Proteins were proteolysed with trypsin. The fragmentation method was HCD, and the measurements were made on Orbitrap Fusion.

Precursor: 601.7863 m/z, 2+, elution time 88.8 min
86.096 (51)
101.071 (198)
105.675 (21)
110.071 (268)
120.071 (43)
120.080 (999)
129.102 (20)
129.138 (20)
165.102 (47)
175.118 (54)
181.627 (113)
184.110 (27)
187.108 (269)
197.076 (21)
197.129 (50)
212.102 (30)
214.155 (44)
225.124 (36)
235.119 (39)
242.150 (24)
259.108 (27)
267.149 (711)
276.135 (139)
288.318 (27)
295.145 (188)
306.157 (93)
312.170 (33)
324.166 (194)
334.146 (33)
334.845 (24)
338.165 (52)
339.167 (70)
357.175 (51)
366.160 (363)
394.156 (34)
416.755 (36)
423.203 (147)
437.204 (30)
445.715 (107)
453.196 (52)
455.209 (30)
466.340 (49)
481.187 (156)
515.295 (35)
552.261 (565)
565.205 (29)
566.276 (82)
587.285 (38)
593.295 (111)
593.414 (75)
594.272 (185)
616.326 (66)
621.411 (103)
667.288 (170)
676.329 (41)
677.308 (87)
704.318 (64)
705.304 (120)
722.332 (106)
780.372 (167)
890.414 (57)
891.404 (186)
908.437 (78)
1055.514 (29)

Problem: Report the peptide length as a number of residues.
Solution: 10 residues long.

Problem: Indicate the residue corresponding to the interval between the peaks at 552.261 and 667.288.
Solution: Gap of 115.027 observed, consistent with residue mass 115.027 for aspartate (D).

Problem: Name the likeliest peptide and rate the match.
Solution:
* FFQLDPMHPA (0.99)

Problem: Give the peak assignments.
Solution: 187.11 = y2; 324.17 = y3; 455.21 = y4; 552.26 = y5; 667.29 = y6; 334.15 = y6++; 780.37 = y7; 908.44 = y8; 295.15 = b2; 423.20 = b3; 306.16 = y3-H2O; 890.41 = y8-H2O; 891.40 = y8-NH3; 445.72 = y8-H2O++; 267.15 = a2; 214.16 = int QL-CO; 235.12 = int HP; 242.15 = int QL; 276.14 = int FQ; 357.18 = int QLD; 366.16 = int PMH; 481.19 = int DPMH; 86.10 = imm. L/I; 101.07 = imm. Q; 110.07 = imm. H; 120.08 = imm. F